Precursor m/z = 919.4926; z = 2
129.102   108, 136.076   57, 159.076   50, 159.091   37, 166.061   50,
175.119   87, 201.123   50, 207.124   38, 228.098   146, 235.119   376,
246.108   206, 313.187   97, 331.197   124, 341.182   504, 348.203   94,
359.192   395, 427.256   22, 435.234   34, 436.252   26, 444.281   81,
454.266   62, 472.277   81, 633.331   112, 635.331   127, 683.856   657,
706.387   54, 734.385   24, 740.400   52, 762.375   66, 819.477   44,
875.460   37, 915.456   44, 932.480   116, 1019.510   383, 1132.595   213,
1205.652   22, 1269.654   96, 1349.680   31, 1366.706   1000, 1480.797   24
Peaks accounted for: 175.12 = y1, 633.33 = y7, 762.38 = y8, 875.46 = y9, 932.48 = y10, 1019.51 = y11, 1132.60 = y12, 1269.65 = y13, 635.33 = y13++, 1366.71 = y14, 683.86 = y14++, 740.40 = y15++, 159.08 = b2, 246.11 = b3, 359.19 = b4, 472.28 = b5, 706.39 = b7, 819.48 = b8, 1205.65 = b12, 915.46 = y10-NH3, 1349.68 = y14-NH3, 228.10 = b3-H2O, 341.18 = b4-H2O, 454.27 = b5-H2O, 331.20 = a4, 444.28 = a5, 201.12 = internal-SL, 207.12 = internal-PH-CO, 235.12 = internal-PH, 348.20 = internal-IPH, 435.23 = internal-PHIS
Call: SASLIPHISGLEGGSVSAR [99%]
Precursor mass error: +0.7 ppm; Cleavages seen: 12 of 18; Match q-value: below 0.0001; Protein: Transcription factor AP-2 gamma (Tfap2c, Q61312); Species: Mus musculus; Measured neutral mass: 1836.971 Da

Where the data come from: The biological source of the sample is Mus musculus. The sample: material: nuclear extract; extract: GFP-trap immunoprecipitate. Proteins were cut into peptides with trypsin. Precursors were fragmented using HCD; instrument: Q Exactive HF-X.